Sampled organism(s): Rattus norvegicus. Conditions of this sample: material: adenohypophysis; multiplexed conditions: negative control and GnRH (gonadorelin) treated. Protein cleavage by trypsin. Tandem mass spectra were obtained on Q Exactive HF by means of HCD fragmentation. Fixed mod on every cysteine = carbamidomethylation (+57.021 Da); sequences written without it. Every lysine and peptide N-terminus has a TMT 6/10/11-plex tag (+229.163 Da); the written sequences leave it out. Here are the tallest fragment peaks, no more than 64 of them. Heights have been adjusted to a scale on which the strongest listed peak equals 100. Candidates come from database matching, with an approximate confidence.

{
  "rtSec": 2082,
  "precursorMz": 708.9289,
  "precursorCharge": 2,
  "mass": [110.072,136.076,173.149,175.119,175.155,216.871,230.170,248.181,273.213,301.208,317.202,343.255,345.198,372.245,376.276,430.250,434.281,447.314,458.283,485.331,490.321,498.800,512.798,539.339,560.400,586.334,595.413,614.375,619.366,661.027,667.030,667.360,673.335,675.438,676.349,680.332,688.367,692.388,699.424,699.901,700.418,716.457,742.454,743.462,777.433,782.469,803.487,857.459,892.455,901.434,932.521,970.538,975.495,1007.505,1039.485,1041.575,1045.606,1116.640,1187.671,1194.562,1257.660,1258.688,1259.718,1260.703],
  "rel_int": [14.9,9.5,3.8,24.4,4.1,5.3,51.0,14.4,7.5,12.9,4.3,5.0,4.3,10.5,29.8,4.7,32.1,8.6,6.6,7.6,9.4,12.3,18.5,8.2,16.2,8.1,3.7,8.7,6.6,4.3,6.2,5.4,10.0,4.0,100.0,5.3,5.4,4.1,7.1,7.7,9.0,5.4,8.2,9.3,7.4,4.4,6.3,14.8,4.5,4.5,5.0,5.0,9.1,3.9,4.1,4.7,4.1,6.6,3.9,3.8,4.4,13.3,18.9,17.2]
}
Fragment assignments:
- y1, 376.28
- y2, 447.31
- y3, 560.40
- y5, 803.49
- y6, 932.52
- y7, 1045.61
- y8, 1116.64
- b1, 301.21
- b2, 372.25
- b3, 485.33
- b4, 614.38
- b6, 857.46
- b7, 970.54
- b8, 1041.58
- a1, 273.21
- parent-NH3(2+), 700.42
- intact tag, 230.17
Peptide: AALEQDLAK - 99%
PTMs: only the fixed ones; Chemical formula: C57[13C]8H111N13[15N]2O19; Monoisotopic mass: 1415.8390 Da; Precursor error: +3.0 ppm; Source protein: Early endosome antigen 1 (Eea1, A0A8I6AIN6); Neutral mass: 1415.843 Da; Residues whose order the peaks leave open: Q5-D6